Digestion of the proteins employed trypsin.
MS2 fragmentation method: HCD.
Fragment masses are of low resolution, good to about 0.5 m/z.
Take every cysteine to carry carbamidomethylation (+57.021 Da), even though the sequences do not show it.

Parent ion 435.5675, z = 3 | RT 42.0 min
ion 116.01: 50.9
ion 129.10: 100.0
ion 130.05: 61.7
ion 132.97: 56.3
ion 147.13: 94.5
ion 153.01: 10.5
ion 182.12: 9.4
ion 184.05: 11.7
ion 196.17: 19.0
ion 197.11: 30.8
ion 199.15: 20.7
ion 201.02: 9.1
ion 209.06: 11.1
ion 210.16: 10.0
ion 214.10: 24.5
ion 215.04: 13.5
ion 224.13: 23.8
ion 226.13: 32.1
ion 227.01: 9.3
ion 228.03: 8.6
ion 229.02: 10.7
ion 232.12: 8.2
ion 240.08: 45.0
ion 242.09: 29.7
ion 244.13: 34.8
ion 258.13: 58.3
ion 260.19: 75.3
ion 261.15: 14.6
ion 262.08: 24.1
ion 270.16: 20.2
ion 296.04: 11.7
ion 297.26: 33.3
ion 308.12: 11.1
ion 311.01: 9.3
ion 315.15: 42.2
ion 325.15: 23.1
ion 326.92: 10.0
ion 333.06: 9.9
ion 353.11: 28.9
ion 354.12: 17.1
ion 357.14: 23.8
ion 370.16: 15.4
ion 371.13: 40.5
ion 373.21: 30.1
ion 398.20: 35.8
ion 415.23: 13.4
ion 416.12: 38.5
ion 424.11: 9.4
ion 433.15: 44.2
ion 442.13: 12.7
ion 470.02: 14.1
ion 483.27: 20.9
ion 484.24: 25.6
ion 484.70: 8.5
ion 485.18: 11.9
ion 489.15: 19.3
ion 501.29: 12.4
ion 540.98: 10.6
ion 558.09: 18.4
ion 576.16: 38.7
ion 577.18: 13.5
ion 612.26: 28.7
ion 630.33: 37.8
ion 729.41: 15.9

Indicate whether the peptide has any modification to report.
No modifications to list.

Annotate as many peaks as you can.
y1 +K at 147.13 | y2 +L at 260.19 | y3 +I at 373.21 | y4 +Q at 501.29 | y5 +E at 630.33 | y6 +V at 729.41 | b2 +DK at 244.13 | b3 +A at 315.15 | b4 +T at 416.12 | b5 +C at 576.16 | y1-H2O at 129.10 | y4-H2O at 483.27 | y4-NH3 at 484.24 | b2-H2O at 226.13 | b4-H2O at 398.20 | b5 M+1 at 577.18

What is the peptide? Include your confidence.
DKATCVEQILK
Match probability: 99%
Next best: nothing close

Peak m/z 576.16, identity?
The ion at m/z 576.16 is b5, corresponding to the first 5 residues (DKATC), charge 1+.

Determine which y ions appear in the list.
y1, y2, y3, y4, y5 and y6.

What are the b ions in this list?
b2, b3, b4 and b5.

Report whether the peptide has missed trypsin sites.
1 missed, following K2.